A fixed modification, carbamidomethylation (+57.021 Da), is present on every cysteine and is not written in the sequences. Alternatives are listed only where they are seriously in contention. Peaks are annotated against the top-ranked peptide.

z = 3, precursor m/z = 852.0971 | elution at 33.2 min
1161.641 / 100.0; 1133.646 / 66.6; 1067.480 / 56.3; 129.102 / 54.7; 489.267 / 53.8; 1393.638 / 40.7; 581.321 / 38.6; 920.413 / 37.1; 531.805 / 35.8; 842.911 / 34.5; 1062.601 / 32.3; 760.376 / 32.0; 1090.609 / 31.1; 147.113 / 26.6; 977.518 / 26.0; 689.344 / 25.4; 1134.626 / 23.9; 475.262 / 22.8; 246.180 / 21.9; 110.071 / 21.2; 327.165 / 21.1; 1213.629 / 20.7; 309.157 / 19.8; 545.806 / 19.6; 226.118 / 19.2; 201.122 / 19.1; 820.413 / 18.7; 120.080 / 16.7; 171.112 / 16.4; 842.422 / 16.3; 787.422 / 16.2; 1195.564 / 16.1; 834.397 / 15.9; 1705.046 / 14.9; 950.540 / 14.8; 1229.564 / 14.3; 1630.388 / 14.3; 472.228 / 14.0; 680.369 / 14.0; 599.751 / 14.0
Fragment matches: 110.071 imm H | 120.080 imm F | 129.102 y1-H2O | 147.113 y1 | 201.122 internal SL | 246.180 y2 | 309.157 internal PTQ-H2O | 327.165 internal PTQ | 489.267 y4 | 545.806 b9 2+ | 581.321 b10 2+ | 680.369 b12 2+ | 689.344 y6 | 760.376 y7 | 920.413 y8 | 977.518 b8 | 1062.601 a9 | 1067.480 y9 | 1090.609 b9 | 1133.646 a10 | 1161.641 b10 | 1393.638 y12
Best hit: KHERPESLLAPTQFCAAEQDVK (99%)
Mods: only the fixed ones
Theoretical neutral mass: 2553.2646 Da
Matched intensity: 69%

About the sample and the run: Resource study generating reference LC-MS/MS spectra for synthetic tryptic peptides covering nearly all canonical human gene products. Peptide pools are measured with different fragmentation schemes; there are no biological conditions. The fragments were produced by HCD. Source: synthetic peptides.